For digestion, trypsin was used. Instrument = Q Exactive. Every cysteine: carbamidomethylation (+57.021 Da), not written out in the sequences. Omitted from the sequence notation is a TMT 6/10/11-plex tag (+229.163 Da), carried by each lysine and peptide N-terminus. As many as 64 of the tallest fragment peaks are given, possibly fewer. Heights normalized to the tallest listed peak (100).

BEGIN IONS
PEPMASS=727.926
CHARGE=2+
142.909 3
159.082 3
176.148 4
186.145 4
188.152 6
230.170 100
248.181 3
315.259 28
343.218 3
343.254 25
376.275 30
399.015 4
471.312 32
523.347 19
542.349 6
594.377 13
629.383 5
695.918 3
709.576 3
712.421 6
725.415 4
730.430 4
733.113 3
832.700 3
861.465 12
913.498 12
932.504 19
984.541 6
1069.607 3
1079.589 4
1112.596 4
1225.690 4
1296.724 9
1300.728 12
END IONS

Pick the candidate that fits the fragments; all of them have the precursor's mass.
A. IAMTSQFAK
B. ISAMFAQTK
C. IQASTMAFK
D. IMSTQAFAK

Candidate C: IQASTMAFK. Ion types: b and y; matched: 6 for A, 4 for B, 15 for C and 6 for D.

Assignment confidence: 0.99
Peak identities: 230.17 -> whole tag, 315.26 -> a1, 343.25 -> b1, 376.28 -> y1, 471.31 -> b2, 523.35 -> y2, 542.35 -> b3, 594.38 -> y3, 629.38 -> b4, 712.42 -> b5-H2O, 725.42 -> y4, 730.43 -> b5, 861.47 -> b6, 913.50 -> y6, 932.50 -> b7, 984.54 -> y7, 1079.59 -> b8, 1112.60 -> y8